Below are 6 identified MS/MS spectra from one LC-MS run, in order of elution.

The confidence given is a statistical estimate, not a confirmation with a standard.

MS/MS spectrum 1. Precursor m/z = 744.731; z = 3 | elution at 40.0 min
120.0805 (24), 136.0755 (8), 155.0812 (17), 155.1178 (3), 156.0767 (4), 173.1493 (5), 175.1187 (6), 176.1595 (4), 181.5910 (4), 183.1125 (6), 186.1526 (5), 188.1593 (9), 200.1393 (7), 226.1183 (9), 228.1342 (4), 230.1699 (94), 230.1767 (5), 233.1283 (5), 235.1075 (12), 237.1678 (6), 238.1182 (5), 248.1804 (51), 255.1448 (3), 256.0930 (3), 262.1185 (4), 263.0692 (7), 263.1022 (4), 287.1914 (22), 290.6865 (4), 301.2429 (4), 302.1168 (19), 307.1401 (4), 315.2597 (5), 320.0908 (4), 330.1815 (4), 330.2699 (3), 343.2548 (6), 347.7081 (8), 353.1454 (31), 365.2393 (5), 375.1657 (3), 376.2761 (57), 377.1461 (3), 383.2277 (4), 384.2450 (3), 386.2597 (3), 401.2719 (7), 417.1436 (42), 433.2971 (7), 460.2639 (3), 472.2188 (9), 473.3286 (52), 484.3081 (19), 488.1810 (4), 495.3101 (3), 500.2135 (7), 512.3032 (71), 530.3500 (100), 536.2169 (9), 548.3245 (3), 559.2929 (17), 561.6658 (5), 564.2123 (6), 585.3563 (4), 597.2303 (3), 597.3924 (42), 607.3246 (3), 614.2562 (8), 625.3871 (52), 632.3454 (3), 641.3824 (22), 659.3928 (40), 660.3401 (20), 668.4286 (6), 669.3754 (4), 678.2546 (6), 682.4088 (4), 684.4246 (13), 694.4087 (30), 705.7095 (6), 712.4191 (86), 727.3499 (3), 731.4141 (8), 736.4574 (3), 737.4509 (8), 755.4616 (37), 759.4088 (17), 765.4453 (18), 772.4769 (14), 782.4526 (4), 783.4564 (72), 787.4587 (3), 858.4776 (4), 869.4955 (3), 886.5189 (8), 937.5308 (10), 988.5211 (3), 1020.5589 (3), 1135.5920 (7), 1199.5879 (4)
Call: [TMT6plex]-GPQISAPGM[Oxidation]DFNLEGPK[TMT6plex], probability 0.99
Monoisotopic mass: 2231.1662 Da | Explained intensity: 72% | Backbone bonds with an ion: 14 of 16
Labelled peaks: 376.2761 = y1, 473.3286 = y2, 237.1678 = y2 2+, 530.3500 = y3, 659.3928 = y4, 772.4769 = y5, 886.5189 = y6, 287.1914 = b1, 384.2450 = b2, 512.3032 = b3, 625.3871 = b4, 712.4191 = b5, 783.4564 = b6, 937.5308 = b8, 1199.5879 = b10, 641.3824 = y4-H2O, 869.4955 = y6-NH3, 694.4087 = b5-H2O, 765.4453 = b6-H2O, 1135.5920 = b10-CH4SO, 484.3081 = a3, 597.3924 = a4, 684.4246 = a5, 755.4616 = a6, 155.0812 = int(PG), 200.1393 = int(NL-CO), 226.1183 = int(PQ), 228.1342 = int(NL), 235.1075 = int(DF-CO), 262.1185 = int(FN), 263.0692 = int(M[Oxidation]D), 263.1022 = int(DF), 302.1168 = int(PGM[Oxidation]), 320.0908 = int(GM[Oxidation]D), 377.1461 = int(DFN), 417.1436 = int(PGM[Oxidation]D), 564.2123 = int(PGM[Oxidation]DF), 678.2546 = int(PGM[Oxidation]DFN), 120.0805 = imm. F, 230.1699 = cleaved tag

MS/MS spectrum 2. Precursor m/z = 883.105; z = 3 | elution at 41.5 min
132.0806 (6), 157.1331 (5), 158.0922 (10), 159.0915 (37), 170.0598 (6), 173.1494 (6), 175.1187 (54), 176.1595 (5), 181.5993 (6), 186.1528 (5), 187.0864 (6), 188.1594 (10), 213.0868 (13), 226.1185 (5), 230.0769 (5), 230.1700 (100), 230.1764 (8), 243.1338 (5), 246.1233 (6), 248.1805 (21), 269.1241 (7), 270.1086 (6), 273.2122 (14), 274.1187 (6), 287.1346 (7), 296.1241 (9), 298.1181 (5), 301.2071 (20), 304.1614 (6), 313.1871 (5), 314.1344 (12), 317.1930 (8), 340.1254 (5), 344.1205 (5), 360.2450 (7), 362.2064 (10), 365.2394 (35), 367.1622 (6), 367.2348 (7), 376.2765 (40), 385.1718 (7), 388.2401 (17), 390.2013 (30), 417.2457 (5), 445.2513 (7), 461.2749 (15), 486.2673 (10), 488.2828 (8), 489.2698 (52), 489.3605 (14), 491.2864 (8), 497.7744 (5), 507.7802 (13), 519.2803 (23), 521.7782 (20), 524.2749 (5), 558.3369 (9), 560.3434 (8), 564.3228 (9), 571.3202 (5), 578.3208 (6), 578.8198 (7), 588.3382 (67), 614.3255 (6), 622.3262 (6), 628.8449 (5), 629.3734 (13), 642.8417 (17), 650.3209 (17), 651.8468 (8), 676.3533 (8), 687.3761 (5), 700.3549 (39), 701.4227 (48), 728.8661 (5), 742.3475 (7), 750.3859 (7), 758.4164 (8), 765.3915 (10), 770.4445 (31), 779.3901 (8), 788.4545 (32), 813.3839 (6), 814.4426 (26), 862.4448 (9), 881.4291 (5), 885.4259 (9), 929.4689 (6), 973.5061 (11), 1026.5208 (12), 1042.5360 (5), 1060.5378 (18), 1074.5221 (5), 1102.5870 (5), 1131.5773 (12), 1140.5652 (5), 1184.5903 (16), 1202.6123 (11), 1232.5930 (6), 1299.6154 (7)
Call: [TMT6plex]-C[Carbamidomethyl]VVLSWQGGGGDAASSQEALQAAR, probability 0.99
Monoisotopic mass: 2646.3023 Da | Explained intensity: 47% | Backbone bonds with an ion: 16 of 23
Labelled peaks: 175.1187 = y1, 317.1930 = y3, 445.2513 = y4, 558.3369 = y5, 629.3734 = y6, 758.4164 = y7, 973.5061 = y9, 1060.5378 = y10, 1131.5773 = y11, 1202.6123 = y12, 390.2013 = b1, 489.2698 = b2, 588.3382 = b3, 701.4227 = b4, 788.4545 = b5, 1102.5870 = b7, 158.0922 = y1-NH3, 1042.5360 = y10-H2O, 650.3209 = y13-H2O 2+, 770.4445 = b5-H2O, 362.2064 = a1, 461.2749 = a2, 560.3434 = a3, 230.0769 = int(GGD), 246.1233 = int(SW-CO), 274.1187 = int(SW), 313.1871 = int(ALQ), 159.0915 = imm. W, 230.1700 = cleaved tag

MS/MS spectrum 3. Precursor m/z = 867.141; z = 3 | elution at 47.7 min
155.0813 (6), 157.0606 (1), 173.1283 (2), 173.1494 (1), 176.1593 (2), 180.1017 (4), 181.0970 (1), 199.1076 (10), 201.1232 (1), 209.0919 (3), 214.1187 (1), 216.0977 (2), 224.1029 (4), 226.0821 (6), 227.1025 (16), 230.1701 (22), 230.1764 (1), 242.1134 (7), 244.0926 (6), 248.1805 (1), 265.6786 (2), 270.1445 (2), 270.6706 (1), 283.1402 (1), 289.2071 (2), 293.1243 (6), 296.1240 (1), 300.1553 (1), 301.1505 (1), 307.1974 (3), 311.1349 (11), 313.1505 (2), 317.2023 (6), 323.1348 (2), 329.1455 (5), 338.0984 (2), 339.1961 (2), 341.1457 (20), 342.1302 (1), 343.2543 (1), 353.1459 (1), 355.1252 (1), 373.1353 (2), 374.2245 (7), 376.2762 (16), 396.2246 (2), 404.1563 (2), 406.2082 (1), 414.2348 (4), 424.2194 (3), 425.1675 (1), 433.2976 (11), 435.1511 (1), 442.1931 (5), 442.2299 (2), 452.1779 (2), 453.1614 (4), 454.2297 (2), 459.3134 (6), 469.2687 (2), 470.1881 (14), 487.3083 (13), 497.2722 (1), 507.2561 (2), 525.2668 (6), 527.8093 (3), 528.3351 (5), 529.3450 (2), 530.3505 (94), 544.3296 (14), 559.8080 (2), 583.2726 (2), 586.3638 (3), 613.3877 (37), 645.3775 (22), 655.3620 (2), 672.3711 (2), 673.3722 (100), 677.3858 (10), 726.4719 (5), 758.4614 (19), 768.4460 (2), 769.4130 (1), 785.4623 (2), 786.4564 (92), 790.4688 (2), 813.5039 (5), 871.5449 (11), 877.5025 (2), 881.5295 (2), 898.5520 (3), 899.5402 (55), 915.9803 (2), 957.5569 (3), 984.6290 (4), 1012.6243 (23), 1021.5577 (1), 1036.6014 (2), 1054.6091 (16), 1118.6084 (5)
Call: [TMT6plex]-SGLGELILPENEPGSSIM[Oxidation]PGK[TMT6plex], probability 0.99
Monoisotopic mass: 2598.3980 Da | Explained intensity: 87% | Backbone bonds with an ion: 16 of 20
Labelled peaks: 376.2762 = y1, 433.2976 = y2, 530.3505 = y3, 265.6786 = y3 2+, 677.3858 = y4, 339.1961 = y4 2+, 790.4688 = y5, 877.5025 = y6, 1021.5577 = y8, 1118.6084 = y9, 559.8080 = y9 2+, 317.2023 = b1, 374.2245 = b2, 487.3083 = b3, 544.3296 = b4, 673.3722 = b5, 786.4564 = b6, 899.5402 = b7, 1012.6243 = b8, 613.3877 = y4-CH4SO, 307.1974 = y4-CH4SO 2+, 726.4719 = y5-CH4SO, 813.5039 = y6-CH4SO, 957.5569 = y8-CH4SO, 1054.6091 = y9-CH4SO, 527.8093 = y9-CH4SO 2+, 655.3620 = b5-H2O, 768.4460 = b6-H2O, 881.5295 = b7-H2O, 289.2071 = a1, 459.3134 = a3, 645.3775 = a5, 758.4614 = a6, 871.5449 = a7, 984.6290 = a8, 155.0813 = int(PG), 173.1283 = int(SI-CO), 199.1076 = int(PE-CO), 201.1232 = int(SI), 209.0919 = int(PE-H2O), 216.0977 = int(EN-CO), 224.1029 = int(PGS-H2O), 226.0821 = int(EN-H2O), 227.1025 = int(PE), 242.1134 = int(PGS), 244.0926 = int(EN), 300.1553 = int(LGE), 323.1348 = int(PEN-H2O), 329.1455 = int(PGSS), 341.1457 = int(PEN), 355.1252 = int(ENE-H2O), 373.1353 = int(ENE), 442.2299 = int(PGSSI), 454.2297 = int(LPEN), 470.1881 = int(PENE), 230.1701 = cleaved tag

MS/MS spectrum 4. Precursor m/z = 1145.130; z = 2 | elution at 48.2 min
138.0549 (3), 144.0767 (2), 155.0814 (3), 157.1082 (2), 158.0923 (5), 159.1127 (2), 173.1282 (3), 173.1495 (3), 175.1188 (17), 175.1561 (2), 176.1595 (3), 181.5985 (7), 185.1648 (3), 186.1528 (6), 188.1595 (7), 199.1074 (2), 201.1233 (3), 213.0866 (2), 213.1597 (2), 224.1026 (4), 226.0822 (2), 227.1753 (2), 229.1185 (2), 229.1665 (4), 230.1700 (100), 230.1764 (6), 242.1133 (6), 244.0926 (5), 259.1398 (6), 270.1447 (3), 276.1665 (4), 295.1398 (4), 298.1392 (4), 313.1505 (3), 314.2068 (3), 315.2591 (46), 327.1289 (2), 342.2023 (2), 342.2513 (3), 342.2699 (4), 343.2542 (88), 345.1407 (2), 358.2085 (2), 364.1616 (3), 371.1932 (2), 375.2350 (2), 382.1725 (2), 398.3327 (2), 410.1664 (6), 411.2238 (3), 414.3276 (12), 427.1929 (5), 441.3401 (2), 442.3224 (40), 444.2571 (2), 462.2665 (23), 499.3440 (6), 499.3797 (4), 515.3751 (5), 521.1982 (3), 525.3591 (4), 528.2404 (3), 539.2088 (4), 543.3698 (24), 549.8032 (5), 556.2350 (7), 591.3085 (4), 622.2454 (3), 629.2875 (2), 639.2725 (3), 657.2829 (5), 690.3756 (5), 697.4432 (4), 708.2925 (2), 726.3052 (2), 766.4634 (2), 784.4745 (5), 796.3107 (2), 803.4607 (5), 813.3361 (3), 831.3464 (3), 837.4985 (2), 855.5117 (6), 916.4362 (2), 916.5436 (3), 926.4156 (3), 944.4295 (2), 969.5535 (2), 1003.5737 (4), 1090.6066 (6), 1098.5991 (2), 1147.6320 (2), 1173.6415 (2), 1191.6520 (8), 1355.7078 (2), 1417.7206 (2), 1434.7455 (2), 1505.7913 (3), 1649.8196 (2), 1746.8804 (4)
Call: [TMT6plex]-LVTPGSANETSSILVESVTR, probability 0.99
Monoisotopic mass: 2288.2426 Da | Explained intensity: 79% | Backbone bonds with an ion: 19 of 19
Labelled peaks: 175.1188 = y1, 276.1665 = y2, 375.2350 = y3, 462.2665 = y4, 591.3085 = y5, 690.3756 = y6, 803.4607 = y7, 916.5436 = y8, 1003.5737 = y9, 1090.6066 = y10, 1191.6520 = y11, 1434.7455 = y13, 1505.7913 = y14, 1649.8196 = y16, 1746.8804 = y17, 343.2542 = b1, 442.3224 = b2, 543.3698 = b3, 697.4432 = b5, 784.4745 = b6, 855.5117 = b7, 969.5535 = b8, 1098.5991 = b9, 157.1082 = y1-H2O, 158.0923 = y1-NH3, 259.1398 = y2-NH3, 358.2085 = y3-NH3, 444.2571 = y4-H2O, 1173.6415 = y11-H2O, 1417.7206 = y13-NH3, 525.3591 = b3-H2O, 766.4634 = b6-H2O, 837.4985 = b7-H2O, 1355.7078 = b12-H2O, 315.2591 = a1, 414.3276 = a2, 515.3751 = a3, 155.0814 = int(PG), 173.1282 = int(VT-CO), 185.1648 = int(LV-CO), 199.1074 = int(TP), 201.1233 = int(VT), 213.1597 = int(LV), 224.1026 = int(PGS-H2O), 226.0822 = int(NE-H2O), 227.1753 = int(IL), 229.1185 = int(VE), 242.1133 = int(PGS), 244.0926 = int(NE), 313.1505 = int(PGSA), 314.2068 = int(SIL), 327.1289 = int(NET-H2O), 342.2023 = int(LVE), 345.1407 = int(NET), 427.1929 = int(PGSAN), 556.2350 = int(PGSANE), 230.1700 = cleaved tag

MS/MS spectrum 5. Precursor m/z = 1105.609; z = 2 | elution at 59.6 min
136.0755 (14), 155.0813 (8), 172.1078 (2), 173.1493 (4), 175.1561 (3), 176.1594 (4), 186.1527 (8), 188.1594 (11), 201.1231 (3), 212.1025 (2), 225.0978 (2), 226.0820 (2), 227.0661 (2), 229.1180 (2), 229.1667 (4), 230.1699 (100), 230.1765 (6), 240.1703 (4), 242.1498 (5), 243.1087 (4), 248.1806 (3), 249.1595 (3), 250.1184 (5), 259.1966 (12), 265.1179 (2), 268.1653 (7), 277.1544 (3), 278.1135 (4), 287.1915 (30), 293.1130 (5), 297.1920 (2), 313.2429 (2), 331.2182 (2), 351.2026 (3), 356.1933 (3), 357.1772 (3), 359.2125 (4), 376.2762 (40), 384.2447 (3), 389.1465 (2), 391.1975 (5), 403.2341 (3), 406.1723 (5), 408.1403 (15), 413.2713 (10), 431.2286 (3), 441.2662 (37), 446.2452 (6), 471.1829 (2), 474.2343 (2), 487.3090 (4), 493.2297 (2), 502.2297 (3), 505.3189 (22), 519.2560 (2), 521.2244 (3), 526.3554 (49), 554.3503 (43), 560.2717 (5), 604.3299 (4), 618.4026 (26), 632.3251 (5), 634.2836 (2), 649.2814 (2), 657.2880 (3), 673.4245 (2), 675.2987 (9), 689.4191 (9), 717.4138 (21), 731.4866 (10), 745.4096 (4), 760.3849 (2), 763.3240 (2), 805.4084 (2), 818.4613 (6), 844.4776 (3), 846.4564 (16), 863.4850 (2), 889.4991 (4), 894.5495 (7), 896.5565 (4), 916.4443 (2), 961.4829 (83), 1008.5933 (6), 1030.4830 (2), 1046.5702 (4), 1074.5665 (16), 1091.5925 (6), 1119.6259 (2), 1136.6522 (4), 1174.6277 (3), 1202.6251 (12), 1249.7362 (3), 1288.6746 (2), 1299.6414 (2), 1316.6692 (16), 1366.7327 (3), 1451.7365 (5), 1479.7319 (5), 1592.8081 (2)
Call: [TMT6plex]-GPGIYEDLQNYILEK[TMT6plex], probability 0.99
Monoisotopic mass: 2209.2036 Da | Explained intensity: 83% | Backbone bonds with an ion: 14 of 14
Labelled peaks: 376.2762 = y1, 505.3189 = y2, 618.4026 = y3, 731.4866 = y4, 894.5495 = y5, 1008.5933 = y6, 1136.6522 = y7, 1249.7362 = y8, 287.1915 = b1, 384.2447 = b2, 441.2662 = b3, 554.3503 = b4, 717.4138 = b5, 846.4564 = b6, 961.4829 = b7, 1074.5665 = b8, 1202.6251 = b9, 1316.6692 = b10, 1479.7319 = b11, 1592.8081 = b12, 487.3090 = y2-H2O, 1119.6259 = y7-NH3, 1299.6414 = b10-NH3, 259.1966 = a1, 413.2713 = a3, 526.3554 = a4, 689.4191 = a5, 818.4613 = a6, 1046.5702 = a8, 1174.6277 = a9, 1288.6746 = a10, 1451.7365 = a11, 155.0813 = int(PG), 201.1231 = int(DL-CO), 229.1180 = int(DL), 242.1498 = int(LQ), 243.1087 = int(QN), 249.1595 = int(IY-CO), 250.1184 = int(NY-CO), 265.1179 = int(YE-CO), 268.1653 = int(PGI), 277.1544 = int(IY), 278.1135 = int(NY), 293.1130 = int(YE), 356.1933 = int(LQN), 357.1772 = int(DLQ), 391.1975 = int(NYI), 406.1723 = int(QNY), 408.1403 = int(YED), 431.2286 = int(PGIY), 519.2560 = int(LQNY), 521.2244 = int(IYED), 560.2717 = int(PGIYE), 675.2987 = int(PGIYED), 136.0755 = imm. Y, 230.1699 = cleaved tag

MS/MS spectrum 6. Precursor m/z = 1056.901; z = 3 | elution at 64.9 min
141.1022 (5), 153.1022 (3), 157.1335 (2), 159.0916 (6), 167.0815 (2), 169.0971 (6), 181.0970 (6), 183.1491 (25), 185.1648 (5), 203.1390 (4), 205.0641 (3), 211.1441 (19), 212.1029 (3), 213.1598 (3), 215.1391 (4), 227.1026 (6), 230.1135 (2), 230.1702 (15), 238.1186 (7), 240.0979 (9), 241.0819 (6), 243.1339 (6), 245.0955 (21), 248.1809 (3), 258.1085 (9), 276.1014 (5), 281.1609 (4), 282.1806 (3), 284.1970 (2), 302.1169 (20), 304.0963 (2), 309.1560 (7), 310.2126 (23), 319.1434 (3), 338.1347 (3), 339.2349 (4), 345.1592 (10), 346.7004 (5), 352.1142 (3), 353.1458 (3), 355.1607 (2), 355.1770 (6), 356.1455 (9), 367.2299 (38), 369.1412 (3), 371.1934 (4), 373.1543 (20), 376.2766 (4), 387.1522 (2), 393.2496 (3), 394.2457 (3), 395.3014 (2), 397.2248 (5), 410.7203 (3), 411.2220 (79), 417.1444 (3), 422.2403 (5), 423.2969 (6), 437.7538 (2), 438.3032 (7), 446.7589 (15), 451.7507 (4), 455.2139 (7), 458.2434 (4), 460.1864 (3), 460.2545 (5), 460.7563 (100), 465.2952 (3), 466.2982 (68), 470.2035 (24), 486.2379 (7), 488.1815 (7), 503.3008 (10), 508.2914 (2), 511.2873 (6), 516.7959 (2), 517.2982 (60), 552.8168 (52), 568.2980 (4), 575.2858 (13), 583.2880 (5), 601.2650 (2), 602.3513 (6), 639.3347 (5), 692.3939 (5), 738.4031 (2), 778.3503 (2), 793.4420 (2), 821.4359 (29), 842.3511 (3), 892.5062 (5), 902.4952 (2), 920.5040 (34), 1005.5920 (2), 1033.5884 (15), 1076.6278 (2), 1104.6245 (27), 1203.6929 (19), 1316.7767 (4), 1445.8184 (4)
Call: [TMT6plex]-HVPEEVLAVLEQEPIVLPAWDPM[Oxidation]GALA, probability 0.99
Monoisotopic mass: 3167.6780 Da | Explained intensity: 85% | Backbone bonds with an ion: 13 of 26
Labelled peaks: 203.1390 = y2, 575.2858 = y6, 367.2299 = b1, 466.2982 = b2, 282.1806 = b3 2+, 692.3939 = b4, 346.7004 = b4 2+, 821.4359 = b5, 411.2220 = b5 2+, 920.5040 = b6, 460.7563 = b6 2+, 1033.5884 = b7, 517.2982 = b7 2+, 1104.6245 = b8, 552.8168 = b8 2+, 1203.6929 = b9, 602.3513 = b9 2+, 1316.7767 = b10, 1445.8184 = b11, 511.2873 = y6-CH4SO, 902.4952 = b6-H2O, 451.7507 = b6-H2O 2+, 508.2914 = b7-H2O 2+, 339.2349 = a1, 438.3032 = a2, 793.4420 = a5, 892.5062 = a6, 1005.5920 = a7, 1076.6278 = a8, 141.1022 = int(PA-CO), 169.0971 = int(PA), 183.1491 = int(PI-CO), 185.1648 = int(VL-CO), 205.0641 = int(M[Oxidation]G), 211.1441 = int(PI), 213.1598 = int(VL), 215.1391 = int(LE-CO), 227.1026 = int(PE), 230.1135 = int(EQ-CO), 240.0979 = int(EQ-H2O), 243.1339 = int(LE), 245.0955 = int(PM[Oxidation]), 258.1085 = int(EQ), 276.1014 = int(M[Oxidation]GA), 284.1970 = int(VLA), 302.1169 = int(PM[Oxidation]G), 310.2126 = int(PIV), 338.1347 = int(PEE-H2O), 355.1607 = int(QEP), 355.1770 = int(PAW), 356.1455 = int(PEE), 369.1412 = int(EQE-H2O), 371.1934 = int(LEQ), 373.1543 = int(PM[Oxidation]GA), 387.1522 = int(EQE), 417.1444 = int(DPM[Oxidation]G), 423.2969 = int(PIVL), 455.2139 = int(VPEE), 470.2035 = int(PAWD), 486.2379 = int(PM[Oxidation]GAL), 568.2980 = int(PEEVL), 639.3347 = int(PEEVLA), 159.0916 = imm. W, 230.1702 = cleaved tag

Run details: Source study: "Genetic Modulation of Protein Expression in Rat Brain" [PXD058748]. Sample origin: Rattus norvegicus. Recorded for this sample: material: whole brain. Peptides were produced with trypsin as the protease. Acquisition: HCD on Orbitrap Fusion.